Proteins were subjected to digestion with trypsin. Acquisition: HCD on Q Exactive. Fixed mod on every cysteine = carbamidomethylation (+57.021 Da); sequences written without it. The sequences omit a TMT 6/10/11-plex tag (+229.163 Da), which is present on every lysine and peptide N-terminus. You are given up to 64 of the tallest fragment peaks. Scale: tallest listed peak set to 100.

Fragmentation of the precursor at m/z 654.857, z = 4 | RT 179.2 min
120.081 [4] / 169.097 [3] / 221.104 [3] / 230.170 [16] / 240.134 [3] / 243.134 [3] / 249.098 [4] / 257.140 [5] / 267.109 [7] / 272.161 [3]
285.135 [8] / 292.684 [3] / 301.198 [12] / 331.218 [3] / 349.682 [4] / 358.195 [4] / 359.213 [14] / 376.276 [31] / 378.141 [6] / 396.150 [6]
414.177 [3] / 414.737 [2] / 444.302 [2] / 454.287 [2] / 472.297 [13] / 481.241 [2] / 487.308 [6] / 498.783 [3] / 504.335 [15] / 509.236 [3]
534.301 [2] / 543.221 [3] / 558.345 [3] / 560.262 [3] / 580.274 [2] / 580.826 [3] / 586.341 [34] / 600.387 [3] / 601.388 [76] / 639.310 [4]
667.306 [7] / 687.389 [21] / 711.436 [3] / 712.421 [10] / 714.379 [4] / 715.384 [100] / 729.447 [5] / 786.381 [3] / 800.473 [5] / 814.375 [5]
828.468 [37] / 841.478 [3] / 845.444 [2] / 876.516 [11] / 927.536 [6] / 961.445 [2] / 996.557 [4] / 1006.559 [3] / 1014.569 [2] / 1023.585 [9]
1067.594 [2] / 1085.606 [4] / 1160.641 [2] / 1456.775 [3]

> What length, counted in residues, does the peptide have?
Residues: 18.

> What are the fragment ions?
- y1 +K, 376.28
- y2 +Q, 504.34
- y3 +P, 601.39
- y3++, 301.20
- y4 +Q, 729.45
- y5 +F, 876.52
- y6 +F, 1023.59
- y7 +H, 1160.64
- y7++, 580.83
- y12++, 845.44
- b1 +E, 359.21
- b2 +L, 472.30
- b3 +N, 586.34
- b4 +E, 715.38
- b5 +L, 828.47
- b6 +V, 927.54
- b7 +S, 1014.57
- b8 +A, 1085.61
- b11 +IEE, 1456.78
- y2-NH3, 487.31
- y3-NH3++, 292.68
- y4-H2O, 711.44
- y4-NH3, 712.42
- y6-NH3, 1006.56
- b2-H2O, 454.29
- b7-H2O, 996.56
- b8-H2O, 1067.59
- a1, 331.22
- a2, 444.30
- a3, 558.35
- a4, 687.39
- a5, 800.47
- internal-EL, 243.13
- internal-EH-H2O, 249.10
- internal-HF-CO, 257.14
- internal-EH, 267.11
- internal-SAI, 272.16
- internal-HF, 285.14
- internal-EEH-H2O, 378.14
- internal-EEH, 396.15
- internal-EHF, 414.18
- internal-IEEH, 509.24
- internal-EEHF, 543.22
- internal-HFFQ, 560.26
- immonium F, 120.08
- whole tag, 230.17

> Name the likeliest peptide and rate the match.
ELNELVSAIEEHFFQPQK
Assignment confidence: confident, 99%

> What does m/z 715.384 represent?
Ion b4 is the peak at m/z 715.384: the first 4 residues (ELNE), charge 1+.